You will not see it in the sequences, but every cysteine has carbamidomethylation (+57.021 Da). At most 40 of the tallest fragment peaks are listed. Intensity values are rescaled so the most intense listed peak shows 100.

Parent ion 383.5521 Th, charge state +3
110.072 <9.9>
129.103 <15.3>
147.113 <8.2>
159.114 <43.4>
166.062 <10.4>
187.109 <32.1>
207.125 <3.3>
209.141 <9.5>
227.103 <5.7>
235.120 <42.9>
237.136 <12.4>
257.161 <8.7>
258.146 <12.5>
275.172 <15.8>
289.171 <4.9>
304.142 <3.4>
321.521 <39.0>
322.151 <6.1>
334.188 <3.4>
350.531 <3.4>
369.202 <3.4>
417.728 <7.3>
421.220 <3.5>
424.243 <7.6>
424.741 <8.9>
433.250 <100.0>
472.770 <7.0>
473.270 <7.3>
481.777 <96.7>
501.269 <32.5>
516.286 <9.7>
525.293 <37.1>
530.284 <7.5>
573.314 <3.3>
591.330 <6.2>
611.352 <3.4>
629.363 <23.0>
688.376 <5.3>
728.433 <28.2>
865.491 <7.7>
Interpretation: VSPHVKPEQK - 0.99
Mods: none | Elemental formula: C51H85N15O15 | Backbone bonds with an ion: 8 of 9 | Source protein: Interferon-inducible protein AIM2 (AIM2, O14862) | Position in protein: 127-136 | Species: Homo sapiens | Precursor neutral mass: 1147.634 Da | Order taken from the database: P7-E8
Assignments:
110.072 <9.9> immonium H
129.103 <15.3> y1-H2O
147.113 <8.2> y1
159.114 <43.4> a2
166.062 <10.4> none
187.109 <32.1> b2
207.125 <3.3> internal PH-CO
209.141 <9.5> internal HV-CO
227.103 <5.7> internal PE
235.120 <42.9> internal PH
237.136 <12.4> internal HV
257.161 <8.7> y2-H2O
258.146 <12.5> y2-NH3
275.172 <15.8> y2
289.171 <4.9> y7+++
304.142 <3.4> internal SPH-H2O
321.521 <39.0> y8+++
322.151 <6.1> internal SPH
334.188 <3.4> internal PHV
350.531 <3.4> y9+++
369.202 <3.4> none
417.728 <7.3> none
421.220 <3.5> b4
424.243 <7.6> y7-H2O++
424.741 <8.9> y7-NH3++
433.250 <100.0> y7++
472.770 <7.0> y8-H2O++
473.270 <7.3> y8-H2O++ isotope
481.777 <96.7> y8++
501.269 <32.5> y4
516.286 <9.7> y9-H2O++
525.293 <37.1> y9++
530.284 <7.5> none
573.314 <3.3> none
591.330 <6.2> none
611.352 <3.4> y5-H2O
629.363 <23.0> y5
688.376 <5.3> internal PHVKPE
728.433 <28.2> y6
865.491 <7.7> y7

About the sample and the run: Organism(s): Homo sapiens. Cleaved with trypsin. Peptide fragmentation: HCD.